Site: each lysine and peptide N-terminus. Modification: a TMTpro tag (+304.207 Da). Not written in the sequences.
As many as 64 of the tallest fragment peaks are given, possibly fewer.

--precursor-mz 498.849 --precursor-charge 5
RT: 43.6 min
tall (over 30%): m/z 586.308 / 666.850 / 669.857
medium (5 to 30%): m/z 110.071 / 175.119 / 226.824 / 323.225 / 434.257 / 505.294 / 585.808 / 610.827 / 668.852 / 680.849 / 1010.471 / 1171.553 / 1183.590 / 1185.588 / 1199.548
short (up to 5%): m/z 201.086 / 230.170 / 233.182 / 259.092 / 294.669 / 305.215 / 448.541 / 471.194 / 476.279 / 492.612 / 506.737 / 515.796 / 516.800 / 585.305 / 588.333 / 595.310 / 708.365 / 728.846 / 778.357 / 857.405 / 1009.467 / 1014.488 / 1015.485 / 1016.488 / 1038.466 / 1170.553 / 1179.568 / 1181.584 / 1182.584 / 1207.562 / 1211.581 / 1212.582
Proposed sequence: EATAEEVLHGHPHGLHGNSGH
Certainty: high, 90%
Mods: only the fixed ones
Formula: C100[13C]7H161N33[15N]2O34
Bonds covered: 7 of 20
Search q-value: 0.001
From protein: Peptidyl-prolyl cis-trans isomerase (B9G79_16630, A0A1Z3NCB3)
Observed mass: 2489.209 Da
Identified fragments: {"110.071": "imm(H)", "305.215": "cleaved tag", "434.257": "b1", "448.541": "y13+++", "471.194": "y5", "505.294": "b2", "506.737": "y10++", "588.333": "b3-H2O", "728.846": "y14++", "778.357": "y8"}

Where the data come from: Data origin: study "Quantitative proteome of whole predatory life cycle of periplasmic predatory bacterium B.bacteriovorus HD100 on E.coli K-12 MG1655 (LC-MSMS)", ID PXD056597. Sample organism: Bdellovibrio bacteriovorus HD100. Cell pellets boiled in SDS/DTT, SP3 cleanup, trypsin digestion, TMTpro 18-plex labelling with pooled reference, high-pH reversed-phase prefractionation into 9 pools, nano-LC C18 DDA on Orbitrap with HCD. Recorded for this sample: strain: HD100 and K-12 MG1655; material: cell pellet; genotype: wild type; medium: Ca/HEPES buffer. Protein digestion was performed with trypsin. Spectrometer: Orbitrap Fusion Lumos.